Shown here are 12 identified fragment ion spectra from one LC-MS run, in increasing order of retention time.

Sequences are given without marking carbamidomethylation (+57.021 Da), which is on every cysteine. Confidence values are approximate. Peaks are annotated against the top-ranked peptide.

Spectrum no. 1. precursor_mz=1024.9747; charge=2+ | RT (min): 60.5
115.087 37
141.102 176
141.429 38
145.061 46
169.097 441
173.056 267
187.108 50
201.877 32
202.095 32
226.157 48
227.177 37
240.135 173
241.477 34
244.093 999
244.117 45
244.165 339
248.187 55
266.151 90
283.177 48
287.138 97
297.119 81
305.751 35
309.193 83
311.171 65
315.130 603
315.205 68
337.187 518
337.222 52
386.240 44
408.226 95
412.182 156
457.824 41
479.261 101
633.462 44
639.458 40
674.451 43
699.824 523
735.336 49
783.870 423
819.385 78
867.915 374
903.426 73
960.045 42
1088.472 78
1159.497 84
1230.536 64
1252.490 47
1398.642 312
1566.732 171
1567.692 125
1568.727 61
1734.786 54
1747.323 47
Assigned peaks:
244.165: y2
315.205: y3
386.240: y4
1088.472: y10
1159.497: y11
1230.536: y12
1398.642: y14
699.824: y14²⁺
735.336: y15²⁺
1566.732: y16
783.870: y16²⁺
1734.786: y18
867.915: y18²⁺
903.426: y19²⁺
173.056: b1
244.093: b2
315.130: b3
412.182: b4
819.385: b9
226.157: y2-H2O
297.119: b3-H2O
145.061: a1
287.138: a3
141.102: internal AP-CO
169.097: internal AP
240.135: internal AAP
266.151: internal PAP
311.171: internal AAPA
337.187: internal APAP
408.226: internal PAPAA
479.261: internal PAPAAA
Interpretation: (carb)-EAAPAPAPAAADDDEEVAAPK
Certainty: fairly confident

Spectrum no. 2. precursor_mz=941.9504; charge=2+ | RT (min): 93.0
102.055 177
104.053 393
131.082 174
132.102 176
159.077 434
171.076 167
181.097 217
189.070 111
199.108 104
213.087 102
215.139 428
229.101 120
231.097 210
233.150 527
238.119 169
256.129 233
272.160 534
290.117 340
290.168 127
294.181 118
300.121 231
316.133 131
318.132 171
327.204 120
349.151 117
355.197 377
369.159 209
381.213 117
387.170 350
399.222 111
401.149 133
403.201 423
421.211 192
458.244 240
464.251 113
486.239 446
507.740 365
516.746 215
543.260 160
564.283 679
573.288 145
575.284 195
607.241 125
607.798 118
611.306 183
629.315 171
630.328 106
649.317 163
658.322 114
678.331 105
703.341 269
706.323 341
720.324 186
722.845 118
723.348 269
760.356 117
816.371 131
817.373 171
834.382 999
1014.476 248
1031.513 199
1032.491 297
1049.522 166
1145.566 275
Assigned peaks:
132.102: y1
233.150: y2
290.168: y3
421.211: y4
1049.522: y10
229.101: b2
316.133: b3
387.170: b4
486.239: b5
543.260: b6
706.323: b7
834.382: b8
1032.491: b10
1145.566: b11
215.139: y2-H2O
272.160: y3-H2O
403.201: y4-H2O
720.324: y7-H2O
1031.513: y10-H2O
369.159: b4-H2O
816.371: b8-H2O
1014.476: b10-H2O
458.244: a5
678.331: a7
131.082: internal SA-CO
159.077: internal SA
181.097: internal PT-H2O
189.070: internal MG
199.108: internal PT
213.087: internal TE-H2O
231.097: internal TE
238.119: internal PSA-H2O
256.129: internal PSA
290.117: internal MGT
300.121: internal STE-H2O
318.132: internal STE
349.151: internal GYQ
355.197: internal PSAV
399.222: internal PTLS
575.284: internal PSAVGY
629.315: internal PTLSTE
102.055: imm E
104.053: imm M
Interpretation: MPSAVGYQPTLSTEMGTL
Certainty: confident

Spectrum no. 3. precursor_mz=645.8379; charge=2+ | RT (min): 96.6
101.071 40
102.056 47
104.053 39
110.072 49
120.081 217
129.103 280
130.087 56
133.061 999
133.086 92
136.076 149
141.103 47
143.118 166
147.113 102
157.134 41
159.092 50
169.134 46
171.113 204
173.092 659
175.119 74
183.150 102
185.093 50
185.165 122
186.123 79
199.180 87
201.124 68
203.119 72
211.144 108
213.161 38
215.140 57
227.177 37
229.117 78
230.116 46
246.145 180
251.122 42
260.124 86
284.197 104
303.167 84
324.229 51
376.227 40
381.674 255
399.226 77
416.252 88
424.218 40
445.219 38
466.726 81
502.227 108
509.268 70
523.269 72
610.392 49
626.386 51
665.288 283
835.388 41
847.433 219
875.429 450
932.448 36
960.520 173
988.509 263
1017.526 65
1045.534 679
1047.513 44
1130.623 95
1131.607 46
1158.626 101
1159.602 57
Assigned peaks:
133.061: y1
246.145: y2
303.167: y3
416.252: y4
626.386: y6
502.227: b4
665.288: b5
381.674: b6²⁺
875.429: b7
988.509: b8
1045.534: b9
523.269: b9²⁺
1158.626: b10
229.117: y2-NH3
399.226: y4-NH3
847.433: a7
960.520: a8
1130.623: a10
143.118: internal LG-CO
171.113: internal LG
183.150: internal PI-CO
199.180: internal IL-CO
211.144: internal PI
227.177: internal IL
284.197: internal ILG
324.229: internal PIL
102.056: imm E
136.076: imm Y
Interpretation: SREEYPILGLN
Certainty: confident

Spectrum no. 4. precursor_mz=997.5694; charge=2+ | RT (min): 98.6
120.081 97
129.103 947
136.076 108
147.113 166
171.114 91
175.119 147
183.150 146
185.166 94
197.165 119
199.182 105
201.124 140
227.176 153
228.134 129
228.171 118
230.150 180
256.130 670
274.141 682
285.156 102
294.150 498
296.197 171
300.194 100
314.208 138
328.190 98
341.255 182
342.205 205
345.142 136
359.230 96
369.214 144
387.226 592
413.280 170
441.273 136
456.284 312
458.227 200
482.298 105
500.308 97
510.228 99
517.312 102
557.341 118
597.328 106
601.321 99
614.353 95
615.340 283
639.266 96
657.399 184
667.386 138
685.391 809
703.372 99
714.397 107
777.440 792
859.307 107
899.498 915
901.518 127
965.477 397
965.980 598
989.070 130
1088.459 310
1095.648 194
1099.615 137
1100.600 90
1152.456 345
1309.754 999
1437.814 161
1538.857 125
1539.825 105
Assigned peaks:
175.119: y1
517.312: y5
703.372: y7
899.498: y9
1099.615: y11
1309.754: y13
1437.814: y15
1538.857: y16
228.171: b2
341.255: b3
456.284: b4
614.353: b6
685.391: b7
1095.648: b11
597.328: b6-NH3
667.386: b7-H2O
901.518: b19-H2O²⁺
657.399: a7
296.197: internal VPV
314.208: internal LTV
328.190: internal VID
345.142: internal DTGA
Interpretation: KVIDTGAPLTVPVGEATLGR
Certainty: confident

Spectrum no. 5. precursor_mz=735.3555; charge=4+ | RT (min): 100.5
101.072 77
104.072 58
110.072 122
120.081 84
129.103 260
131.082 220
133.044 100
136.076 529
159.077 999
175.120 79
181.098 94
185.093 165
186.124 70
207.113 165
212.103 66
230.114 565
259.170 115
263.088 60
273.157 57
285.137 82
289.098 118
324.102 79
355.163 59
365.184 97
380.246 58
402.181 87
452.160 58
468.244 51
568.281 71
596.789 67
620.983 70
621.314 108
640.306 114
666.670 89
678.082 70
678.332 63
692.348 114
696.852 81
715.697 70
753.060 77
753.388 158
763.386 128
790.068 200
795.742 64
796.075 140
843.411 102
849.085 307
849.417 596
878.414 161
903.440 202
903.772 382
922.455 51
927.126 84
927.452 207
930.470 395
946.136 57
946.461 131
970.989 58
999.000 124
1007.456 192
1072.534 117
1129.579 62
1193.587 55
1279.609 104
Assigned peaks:
175.120: y1
621.314: y5
692.348: y6
763.386: y7
878.414: y8
1007.456: y9
568.281: y10²⁺
596.789: y11²⁺
1279.609: y12
640.306: y12²⁺
696.852: y13²⁺
753.388: y14²⁺
930.470: y17²⁺
999.000: y18²⁺
1072.534: y19²⁺
753.060: y20³⁺
795.742: y21³⁺
849.085: y22³⁺
903.440: y23³⁺
927.126: y24³⁺
946.136: y25³⁺
159.077: b2
230.114: b3
212.103: b3-H2O
131.082: a2
186.124: internal GK
273.157: internal SGK
285.137: internal FH
289.098: internal CQ
324.102: internal YC
355.163: internal PEQ
402.181: internal CQL
452.160: internal YCQ
468.244: internal PEQL
101.072: imm Q
110.072: imm H
120.081: imm F
133.044: imm C(cam)
136.076: imm Y
796.075: y21³⁺ M+1
849.417: y22³⁺ M+1
903.772: y23³⁺ M+1
Interpretation: TGAYCQLFHPEQLISGKEDAANNFAR at M+1
Certainty: confident

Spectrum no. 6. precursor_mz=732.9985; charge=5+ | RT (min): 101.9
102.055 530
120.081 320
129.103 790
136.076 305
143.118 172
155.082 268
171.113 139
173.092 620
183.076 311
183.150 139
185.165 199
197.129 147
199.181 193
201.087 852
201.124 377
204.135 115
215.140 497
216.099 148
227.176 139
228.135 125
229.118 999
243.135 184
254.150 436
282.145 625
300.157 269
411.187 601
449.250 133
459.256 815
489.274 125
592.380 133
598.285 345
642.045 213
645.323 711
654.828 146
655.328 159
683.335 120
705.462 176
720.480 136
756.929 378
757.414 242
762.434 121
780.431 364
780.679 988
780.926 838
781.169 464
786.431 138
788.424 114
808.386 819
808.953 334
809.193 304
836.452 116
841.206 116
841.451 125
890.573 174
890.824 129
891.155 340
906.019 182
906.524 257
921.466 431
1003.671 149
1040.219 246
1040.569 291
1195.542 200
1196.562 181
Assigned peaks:
204.135: y2
459.256: y5
645.323: y7
808.386: y8
921.466: y9
756.929: y15²⁺
906.019: y18²⁺
642.045: y19³⁺
890.824: y25³⁺
1040.219: y29³⁺
201.087: b2
300.157: b3
129.103: y1-H2O
183.076: b2-H2O
282.145: b3-H2O
411.187: b4-H2O
102.055: a1
173.092: a2
216.099: internal GTG
449.250: internal PLTH
592.380: internal PPKGVI
136.076: imm Y
891.155: y25³⁺ M+1
906.524: y18²⁺ M+1
Interpretation: EAVELPLTHPELYEDIGIKPPKGVILYGEPGTGK at M+1
Certainty: fairly confident

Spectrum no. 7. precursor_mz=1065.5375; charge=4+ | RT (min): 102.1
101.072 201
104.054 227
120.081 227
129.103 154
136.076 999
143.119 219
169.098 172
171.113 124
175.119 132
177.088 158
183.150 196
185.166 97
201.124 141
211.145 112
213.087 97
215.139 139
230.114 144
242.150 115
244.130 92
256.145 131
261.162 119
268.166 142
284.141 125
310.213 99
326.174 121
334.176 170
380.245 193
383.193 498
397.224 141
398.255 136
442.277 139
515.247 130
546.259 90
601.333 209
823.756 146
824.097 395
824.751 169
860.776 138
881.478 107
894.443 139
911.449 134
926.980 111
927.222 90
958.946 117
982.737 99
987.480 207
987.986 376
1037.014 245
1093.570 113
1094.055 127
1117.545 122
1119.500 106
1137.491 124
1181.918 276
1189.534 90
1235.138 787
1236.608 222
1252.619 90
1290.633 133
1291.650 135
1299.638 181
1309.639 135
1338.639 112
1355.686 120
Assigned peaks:
175.119: y1
894.443: y15²⁺
987.480: y17²⁺
1037.014: y18²⁺
1093.570: y19²⁺
1235.138: y21²⁺
823.756: y21³⁺
1355.686: y23²⁺
171.113: b2
334.176: b3
601.333: b6
1290.633: y22-NH3²⁺
143.119: a2
268.166: internal PAV
326.174: internal DPL
383.193: internal PAVD
397.224: internal PWI
101.072: imm Q
104.054: imm M
136.076: imm Y
824.097: y21³⁺ M+1
987.986: y17²⁺ M+1
Interpretation: GIYPAVDPLDSTSTMLQPWIVGEEHYETAQGVKQTLQR at M+1
Certainty: fairly confident

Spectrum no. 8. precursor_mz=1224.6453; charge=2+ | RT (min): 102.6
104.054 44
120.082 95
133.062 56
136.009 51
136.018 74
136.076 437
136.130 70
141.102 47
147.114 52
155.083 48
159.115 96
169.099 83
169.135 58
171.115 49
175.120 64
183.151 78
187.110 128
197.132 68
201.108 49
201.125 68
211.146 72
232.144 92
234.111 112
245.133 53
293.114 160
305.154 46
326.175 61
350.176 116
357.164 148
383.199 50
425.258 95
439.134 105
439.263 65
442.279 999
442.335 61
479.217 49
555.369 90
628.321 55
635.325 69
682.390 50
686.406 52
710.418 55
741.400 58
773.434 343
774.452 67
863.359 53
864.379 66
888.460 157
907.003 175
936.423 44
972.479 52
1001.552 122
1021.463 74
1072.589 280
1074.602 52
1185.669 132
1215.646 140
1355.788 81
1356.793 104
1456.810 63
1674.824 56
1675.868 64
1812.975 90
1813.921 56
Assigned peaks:
175.120: y1
232.144: y2
442.279: y4
555.369: y5
686.406: y6
773.434: y7
888.460: y8
1001.552: y9
1072.589: y10
1185.669: y11
1355.788: y13
1456.810: y14
1812.975: y17
907.003: y17²⁺
635.325: b5
1674.824: b15
425.258: y4-NH3
1215.646: p-NH3²⁺
159.115: internal SV-CO
169.099: internal SV-H2O
171.115: internal GL
183.151: internal IP-CO
187.110: internal SV
211.146: internal IP
245.133: internal MI
293.114: internal YE
350.176: internal SVY
357.164: internal PMQ
479.217: internal SVYE
104.054: imm M
136.076: imm Y
1356.793: y13 M+1
Interpretation: RSVYEPMQTGLIAIDSMIPIGR at M+1
Certainty: confident

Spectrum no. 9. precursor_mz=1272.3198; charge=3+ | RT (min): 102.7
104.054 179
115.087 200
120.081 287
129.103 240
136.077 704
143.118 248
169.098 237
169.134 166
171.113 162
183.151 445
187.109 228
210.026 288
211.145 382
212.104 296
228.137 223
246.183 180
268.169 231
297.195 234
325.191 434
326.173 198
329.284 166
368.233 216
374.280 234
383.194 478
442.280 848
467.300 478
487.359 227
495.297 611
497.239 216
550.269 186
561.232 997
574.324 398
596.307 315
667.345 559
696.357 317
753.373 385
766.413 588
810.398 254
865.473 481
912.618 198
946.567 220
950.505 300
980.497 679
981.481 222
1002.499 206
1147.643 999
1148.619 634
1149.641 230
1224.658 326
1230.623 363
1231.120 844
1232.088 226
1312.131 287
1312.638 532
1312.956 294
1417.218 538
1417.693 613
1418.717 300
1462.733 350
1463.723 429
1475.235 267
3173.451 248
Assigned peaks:
246.183: y2
374.280: y3
487.359: y4
1147.643: y10
574.324: y10²⁺
696.357: y12²⁺
1462.733: y13
950.505: y17²⁺
1230.623: y23²⁺
1312.131: y24²⁺
1417.218: y26²⁺
171.113: b2
228.137: b3
495.297: b6
667.345: b8
766.413: b9
865.473: b10
980.497: b11
129.103: y1-H2O
143.118: a2
467.300: a6
212.104: internal GGP
268.169: internal GPL
325.191: internal PLN
326.173: internal DPI
383.194: internal PLGD
561.232: internal PGGSFD
120.081: imm F
136.077: imm Y
1231.120: y23²⁺ M+1
1312.638: y24²⁺ M+1
Interpretation: VAGGPLGDVVDPIYPGGSFDPLNLAEDPDTFAELKVK at M+2
Certainty: fairly confident

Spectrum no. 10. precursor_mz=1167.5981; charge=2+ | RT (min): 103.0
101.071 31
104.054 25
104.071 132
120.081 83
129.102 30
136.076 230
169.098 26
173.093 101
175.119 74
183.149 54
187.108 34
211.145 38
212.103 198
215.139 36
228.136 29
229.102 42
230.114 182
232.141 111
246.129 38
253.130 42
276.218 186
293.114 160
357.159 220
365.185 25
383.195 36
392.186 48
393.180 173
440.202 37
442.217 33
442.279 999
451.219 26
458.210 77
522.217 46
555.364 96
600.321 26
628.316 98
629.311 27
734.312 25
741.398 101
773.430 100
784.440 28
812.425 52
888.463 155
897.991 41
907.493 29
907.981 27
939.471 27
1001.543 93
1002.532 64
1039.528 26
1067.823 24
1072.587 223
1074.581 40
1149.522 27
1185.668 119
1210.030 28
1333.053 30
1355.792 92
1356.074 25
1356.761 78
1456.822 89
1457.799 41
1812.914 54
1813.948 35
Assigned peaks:
175.119: y1
232.141: y2
442.279: y4
555.364: y5
773.430: y7
888.463: y8
1001.543: y9
1072.587: y10
1185.668: y11
1355.792: y13
1456.822: y14
230.114: b2
393.180: b3
522.217: b4
1149.522: b10
784.440: y15-NH3²⁺
897.991: y17-H2O²⁺
212.103: b2-H2O
365.185: a3
183.149: internal IP-CO
211.145: internal IP
229.102: internal PM
293.114: internal YE
357.159: internal PMQ
392.186: internal VYE
458.210: internal PMQT
628.316: internal PMQTGL
101.071: imm Q
104.054: imm M
136.076: imm Y
Interpretation: (carb)-SVYEPMQTGLIAIDSMIPIGR
Certainty: fairly confident

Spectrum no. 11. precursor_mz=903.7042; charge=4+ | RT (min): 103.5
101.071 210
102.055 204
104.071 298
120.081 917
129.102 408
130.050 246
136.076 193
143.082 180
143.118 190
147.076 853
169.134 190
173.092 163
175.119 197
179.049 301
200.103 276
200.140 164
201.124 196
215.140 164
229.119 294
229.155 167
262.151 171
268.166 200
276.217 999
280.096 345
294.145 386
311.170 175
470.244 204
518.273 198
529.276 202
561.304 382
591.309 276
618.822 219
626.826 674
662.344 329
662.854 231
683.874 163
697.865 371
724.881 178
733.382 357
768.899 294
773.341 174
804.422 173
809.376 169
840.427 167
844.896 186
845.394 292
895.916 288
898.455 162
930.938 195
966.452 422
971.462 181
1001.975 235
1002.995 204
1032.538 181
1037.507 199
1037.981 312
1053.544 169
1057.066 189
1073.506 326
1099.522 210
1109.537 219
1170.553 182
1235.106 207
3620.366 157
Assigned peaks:
175.119: y1
262.151: y2
470.244: y4
840.427: y7
971.462: y8
1099.522: y10
1170.553: y11
809.376: y15²⁺
844.896: y16²⁺
930.938: y18²⁺
966.452: y19²⁺
1001.975: y20²⁺
1037.507: y21²⁺
1053.544: b10
591.309: b11²⁺
626.826: b12²⁺
662.344: b13²⁺
697.865: b14²⁺
733.382: b15²⁺
768.899: b16²⁺
804.422: b17²⁺
1032.538: b23²⁺
268.166: b5-NH3²⁺
518.273: b10-H2O²⁺
724.881: b15-NH3²⁺
200.103: internal AGA
311.170: internal NPV
101.071: imm Q
102.055: imm E
845.394: y16²⁺ M+1
Interpretation: KLNPVEEATAQAAAAAAAAATAATQM(ox)AGAMQEIAHSR at M+2
Certainty: confident

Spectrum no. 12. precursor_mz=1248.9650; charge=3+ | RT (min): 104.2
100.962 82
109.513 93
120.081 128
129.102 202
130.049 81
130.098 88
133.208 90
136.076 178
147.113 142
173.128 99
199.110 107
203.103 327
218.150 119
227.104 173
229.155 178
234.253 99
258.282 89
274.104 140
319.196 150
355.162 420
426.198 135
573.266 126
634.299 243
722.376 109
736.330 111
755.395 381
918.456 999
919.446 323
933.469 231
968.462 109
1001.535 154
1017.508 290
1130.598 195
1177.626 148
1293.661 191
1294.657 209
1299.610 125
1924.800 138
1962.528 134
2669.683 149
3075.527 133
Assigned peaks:
147.113: y1
218.150: y2
319.196: y3
634.299: y6
918.456: y9
1017.508: y10
1130.598: y11
1293.661: y12
933.469: y17²⁺
1177.626: b10
129.102: y1-H2O
203.103: a2
274.104: internal SGE
355.162: internal PEQ
426.198: internal PEQA
573.266: internal PEQAF
736.330: internal PEQAFY
120.081: imm F
136.076: imm Y
1294.657: y12 M+1
Interpretation: ETIKGFQM(ox)ILSGELDSLPEQAFYLVGNIDEATAK at M+1
Certainty: fairly confident

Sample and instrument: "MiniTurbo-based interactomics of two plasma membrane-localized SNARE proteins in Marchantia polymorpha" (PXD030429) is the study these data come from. Source organism: Marchantia polymorpha. Streptavidin or Myc-Trap pulldown, on-bead trypsin digestion, stage-tip desalting; nanoLC C18 (EASY-nLC) coupled to Q Exactive (Plus), DDA Top10/Top15 HCD. Digest: trypsin. Data were collected with HCD fragmentation on Q Exactive.